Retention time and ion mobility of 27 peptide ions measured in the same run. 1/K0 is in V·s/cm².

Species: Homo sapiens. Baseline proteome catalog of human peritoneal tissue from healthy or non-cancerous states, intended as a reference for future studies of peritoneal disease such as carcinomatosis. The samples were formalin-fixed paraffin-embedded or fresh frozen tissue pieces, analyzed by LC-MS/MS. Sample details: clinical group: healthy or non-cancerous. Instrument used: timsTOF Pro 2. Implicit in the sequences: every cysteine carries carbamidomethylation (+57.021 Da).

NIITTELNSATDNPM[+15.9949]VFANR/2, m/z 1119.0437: 64.6 min, 1/K0 1.227
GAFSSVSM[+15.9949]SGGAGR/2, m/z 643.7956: 15.4 min, 1/K0 0.943
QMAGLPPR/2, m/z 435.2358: 14.9 min, 1/K0 0.769
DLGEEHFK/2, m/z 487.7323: 14.6 min, 1/K0 0.836
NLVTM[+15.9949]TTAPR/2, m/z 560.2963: 17.2 min, 1/K0 0.892
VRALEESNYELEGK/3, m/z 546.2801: 24.9 min, 1/K0 0.860
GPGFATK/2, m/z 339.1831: 6.2 min, 1/K0 0.697
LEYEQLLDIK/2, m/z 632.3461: 64.2 min, 1/K0 0.959
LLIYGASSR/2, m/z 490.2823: 30.1 min, 1/K0 0.861
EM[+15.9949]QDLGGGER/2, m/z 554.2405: 5.8 min, 1/K0 0.847
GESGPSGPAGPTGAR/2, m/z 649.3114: 7.2 min, 1/K0 0.909
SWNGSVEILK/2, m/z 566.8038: 45.0 min, 1/K0 0.884
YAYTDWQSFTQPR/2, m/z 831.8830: 58.7 min, 1/K0 1.063
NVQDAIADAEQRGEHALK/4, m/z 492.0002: 50.7 min, 1/K0 0.767
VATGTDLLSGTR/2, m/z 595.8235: 30.2 min, 1/K0 0.911
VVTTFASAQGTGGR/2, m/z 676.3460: 19.5 min, 1/K0 0.965
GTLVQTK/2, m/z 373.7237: 5.4 min, 1/K0 0.739
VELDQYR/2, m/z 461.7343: 17.5 min, 1/K0 0.816
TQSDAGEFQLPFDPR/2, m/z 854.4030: 63.8 min, 1/K0 1.068
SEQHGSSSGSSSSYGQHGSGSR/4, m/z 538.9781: 3.4 min, 1/K0 0.821
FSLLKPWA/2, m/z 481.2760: 68.0 min, 1/K0 0.816
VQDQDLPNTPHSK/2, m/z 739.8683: 9.2 min, 1/K0 1.007
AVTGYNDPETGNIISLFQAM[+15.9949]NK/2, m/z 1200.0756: 70.6 min, 1/K0 1.257
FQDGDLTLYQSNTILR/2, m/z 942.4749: 61.2 min, 1/K0 1.123
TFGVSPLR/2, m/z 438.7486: 32.0 min, 1/K0 0.792
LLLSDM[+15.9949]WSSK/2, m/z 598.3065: 47.7 min, 1/K0 0.907
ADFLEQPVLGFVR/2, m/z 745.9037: 72.3 min, 1/K0 1.003